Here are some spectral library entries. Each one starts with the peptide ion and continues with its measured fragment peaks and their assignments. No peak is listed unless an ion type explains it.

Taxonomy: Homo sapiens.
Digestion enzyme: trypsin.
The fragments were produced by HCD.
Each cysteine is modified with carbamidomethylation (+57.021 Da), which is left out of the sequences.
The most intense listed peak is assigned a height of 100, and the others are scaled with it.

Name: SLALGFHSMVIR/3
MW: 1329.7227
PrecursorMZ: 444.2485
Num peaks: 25
110.0715 12 Imm-H
120.0809 7 Imm-F
157.1334 18 int. LA-CO
173.1283 100 a2
175.1188 11 y1
185.1284 9 int. LA
201.1233 25 b2
242.1493 8 int. ALG
271.1762 3 y2-NH3
272.1601 5 b3
342.1555 5 int. GFH
362.6986 10 y6-H2O(2+)
371.7049 26 y6(2+)
387.2710 3 y3
464.7447 5 y8-H2O(2+)
473.7487 20 y8(2+)
518.3111 9 y4
521.2886 2 y9-H2O(2+)
530.2916 17 y9(2+)
556.8047 2 y10-H2O(2+)
565.8098 31 y10(2+)
605.3435 42 y5
742.4037 26 y6
889.4714 3 y7
946.4913 23 y8
Confidence: very strong, 99%